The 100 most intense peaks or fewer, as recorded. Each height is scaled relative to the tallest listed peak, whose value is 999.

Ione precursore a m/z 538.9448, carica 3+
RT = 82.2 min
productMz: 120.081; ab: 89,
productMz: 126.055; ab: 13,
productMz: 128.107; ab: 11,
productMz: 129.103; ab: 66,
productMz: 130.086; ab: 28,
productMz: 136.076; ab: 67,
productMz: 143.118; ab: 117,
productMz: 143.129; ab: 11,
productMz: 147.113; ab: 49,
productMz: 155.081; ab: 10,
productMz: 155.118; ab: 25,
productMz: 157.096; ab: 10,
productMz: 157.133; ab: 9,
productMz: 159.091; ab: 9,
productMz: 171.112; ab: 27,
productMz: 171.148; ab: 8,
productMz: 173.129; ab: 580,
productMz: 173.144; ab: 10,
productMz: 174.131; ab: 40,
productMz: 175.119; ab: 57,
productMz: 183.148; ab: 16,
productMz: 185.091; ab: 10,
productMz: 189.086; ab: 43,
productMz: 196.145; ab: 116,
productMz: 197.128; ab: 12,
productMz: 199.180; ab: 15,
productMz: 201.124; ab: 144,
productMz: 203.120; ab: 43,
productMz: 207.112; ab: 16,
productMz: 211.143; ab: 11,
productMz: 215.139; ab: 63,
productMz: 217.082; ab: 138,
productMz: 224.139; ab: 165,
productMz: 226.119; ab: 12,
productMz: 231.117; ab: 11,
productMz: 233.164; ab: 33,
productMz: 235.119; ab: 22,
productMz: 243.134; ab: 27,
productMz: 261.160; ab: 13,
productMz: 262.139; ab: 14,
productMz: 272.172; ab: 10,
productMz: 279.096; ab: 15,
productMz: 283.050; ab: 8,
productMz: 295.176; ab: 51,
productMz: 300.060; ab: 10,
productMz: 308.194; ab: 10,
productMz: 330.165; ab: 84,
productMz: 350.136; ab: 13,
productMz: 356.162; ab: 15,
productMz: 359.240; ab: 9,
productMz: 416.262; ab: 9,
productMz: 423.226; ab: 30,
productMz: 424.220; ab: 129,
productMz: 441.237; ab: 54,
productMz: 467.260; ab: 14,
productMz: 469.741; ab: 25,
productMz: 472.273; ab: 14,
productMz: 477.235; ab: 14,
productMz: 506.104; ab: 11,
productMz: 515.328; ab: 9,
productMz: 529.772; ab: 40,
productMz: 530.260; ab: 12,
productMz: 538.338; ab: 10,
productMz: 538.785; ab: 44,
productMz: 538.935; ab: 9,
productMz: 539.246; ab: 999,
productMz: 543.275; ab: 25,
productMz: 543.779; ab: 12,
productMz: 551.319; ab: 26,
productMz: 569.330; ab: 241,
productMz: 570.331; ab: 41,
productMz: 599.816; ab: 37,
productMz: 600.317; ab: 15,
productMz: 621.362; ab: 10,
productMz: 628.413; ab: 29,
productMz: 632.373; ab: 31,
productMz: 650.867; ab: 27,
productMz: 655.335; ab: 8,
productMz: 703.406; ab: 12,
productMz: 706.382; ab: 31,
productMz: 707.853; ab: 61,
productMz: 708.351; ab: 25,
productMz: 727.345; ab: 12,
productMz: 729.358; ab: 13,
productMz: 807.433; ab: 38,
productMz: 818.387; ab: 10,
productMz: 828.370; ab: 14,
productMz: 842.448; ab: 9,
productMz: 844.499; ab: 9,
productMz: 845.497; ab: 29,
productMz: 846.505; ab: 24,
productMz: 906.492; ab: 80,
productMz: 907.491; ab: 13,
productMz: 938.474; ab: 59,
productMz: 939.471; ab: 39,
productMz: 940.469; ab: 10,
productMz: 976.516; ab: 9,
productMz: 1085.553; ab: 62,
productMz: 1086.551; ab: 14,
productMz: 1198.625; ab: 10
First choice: SLSELFMTHPPLDK, 99%
Theoretical neutral mass: 1613.8123 Da
Precursor mass error: +0.1 ppm
Explained intensity: 46%
Protein: Protease HtpX (htpX, P65813)
Organism: Escherichia coli
Observed mass: 1613.813 Da
Assignments: 173.13: a2 | 569.33: y5 | 201.12: b2 | 217.08: int SE | 120.08: Imm-F | 330.17: int LSE | 129.10: y1-H2O | 215.14: int EL-CO | 707.85: y12²⁺ | 938.47: y8 | 147.11: y1 | 189.09: int SE-CO | 570.33: y5+i | 174.13: a2+i | 939.47: y8+i | 807.43: y7 | 599.82: y10²⁺ | 233.16: int LF-CO | 706.38: y6 | 423.23: int PPLD | 130.09: y1-NH3 | 243.13: int EL | 551.32: y5-H2O | 469.74: y8²⁺ | 708.35: y12²⁺+i | 543.28: y9²⁺ | 235.12: int HP | 183.15: int PL-CO | 600.32: y10²⁺+i | 262.14: y2 | 477.24: int SELF | 472.27: y4 | 261.16: int LF | 543.78: y9²⁺+i | 211.14: int PL | 940.47: y8+2i | 1198.63: y10 | 308.19: int PPL | 655.34: y11-H2O²⁺

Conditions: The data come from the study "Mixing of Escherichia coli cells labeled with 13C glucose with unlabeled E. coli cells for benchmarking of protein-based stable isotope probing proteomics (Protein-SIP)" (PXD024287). Sample species: Escherichia coli. Sample details: strain: K-12; material: cell pellet; medium: M9 minimal medium with glucose. The protease here was trypsin. MS/MS on Q Exactive Plus, fragmentation by HCD.